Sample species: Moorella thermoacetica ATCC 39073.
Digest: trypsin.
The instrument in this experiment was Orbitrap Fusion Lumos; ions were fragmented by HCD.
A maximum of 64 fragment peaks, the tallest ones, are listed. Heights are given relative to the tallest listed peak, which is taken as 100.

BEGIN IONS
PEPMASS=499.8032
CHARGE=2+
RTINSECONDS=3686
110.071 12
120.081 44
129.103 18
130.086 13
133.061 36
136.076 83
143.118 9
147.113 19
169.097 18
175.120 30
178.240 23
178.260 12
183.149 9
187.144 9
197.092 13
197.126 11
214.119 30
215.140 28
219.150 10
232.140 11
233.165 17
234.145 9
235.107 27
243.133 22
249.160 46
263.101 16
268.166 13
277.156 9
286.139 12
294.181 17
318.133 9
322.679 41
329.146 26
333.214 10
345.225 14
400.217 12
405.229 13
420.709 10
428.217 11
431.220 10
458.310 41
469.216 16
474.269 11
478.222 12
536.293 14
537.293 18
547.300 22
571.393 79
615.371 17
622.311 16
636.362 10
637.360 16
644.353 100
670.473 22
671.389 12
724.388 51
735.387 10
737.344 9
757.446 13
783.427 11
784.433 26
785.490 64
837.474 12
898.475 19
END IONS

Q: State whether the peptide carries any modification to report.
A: Modifications to report: none.

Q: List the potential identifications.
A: GGVDVIIIGR
Assignment confidence: 0.99
Other possibilities: -

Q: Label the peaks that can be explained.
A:
175.120 → y1
214.119 → b3
232.140 → y2
329.146 → b4
345.225 → y3
400.217 → a5
428.217 → b5
458.310 → y4
571.393 → y5
785.490 → y7